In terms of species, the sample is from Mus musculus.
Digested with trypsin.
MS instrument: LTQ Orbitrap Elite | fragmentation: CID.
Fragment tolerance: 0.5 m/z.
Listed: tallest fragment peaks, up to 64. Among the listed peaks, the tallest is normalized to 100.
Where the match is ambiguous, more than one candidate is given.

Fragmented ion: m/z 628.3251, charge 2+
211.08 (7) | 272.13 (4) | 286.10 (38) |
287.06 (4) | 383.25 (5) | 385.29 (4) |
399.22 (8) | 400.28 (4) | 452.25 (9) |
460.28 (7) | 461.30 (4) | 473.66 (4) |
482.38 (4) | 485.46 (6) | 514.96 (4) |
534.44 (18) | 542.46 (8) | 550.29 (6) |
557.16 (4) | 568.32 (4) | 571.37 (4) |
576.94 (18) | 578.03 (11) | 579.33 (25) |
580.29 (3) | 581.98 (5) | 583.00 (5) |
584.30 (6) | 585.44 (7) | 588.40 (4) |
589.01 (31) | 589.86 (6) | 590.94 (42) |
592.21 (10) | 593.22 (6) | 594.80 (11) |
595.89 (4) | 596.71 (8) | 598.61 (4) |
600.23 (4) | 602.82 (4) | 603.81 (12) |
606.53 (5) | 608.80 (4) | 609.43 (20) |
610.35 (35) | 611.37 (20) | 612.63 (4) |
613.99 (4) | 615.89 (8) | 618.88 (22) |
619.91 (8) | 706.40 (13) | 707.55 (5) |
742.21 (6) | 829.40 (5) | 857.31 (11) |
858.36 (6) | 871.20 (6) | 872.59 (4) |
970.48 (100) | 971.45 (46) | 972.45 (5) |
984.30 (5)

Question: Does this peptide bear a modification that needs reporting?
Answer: Yes, it has phosphorylation on T5.

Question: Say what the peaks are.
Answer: 272.13 is y2 | 385.29 is y3 | 857.31 is y7 | 970.48 is y8 | 286.10 is b3 | 399.22 is b4 | 872.59 is y8-H3PO4 | 211.08 is b2-H2O | 579.33 is y5 or b6-H3PO4 | 858.36 is y7 isotope | 971.45 is y8 isotope

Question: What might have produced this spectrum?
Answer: LDGLT[Phospho]PPPLPR
Posterior probability: 0.98

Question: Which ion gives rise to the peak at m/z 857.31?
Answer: The ion y7 gives the peak at m/z 857.31; it corresponds to the last 7 residues (TPPPLPR), charge 1+.

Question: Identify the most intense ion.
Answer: The ion at m/z 970.48 is y8, corresponding to the last 8 residues (LTPPPLPR), charge 1+.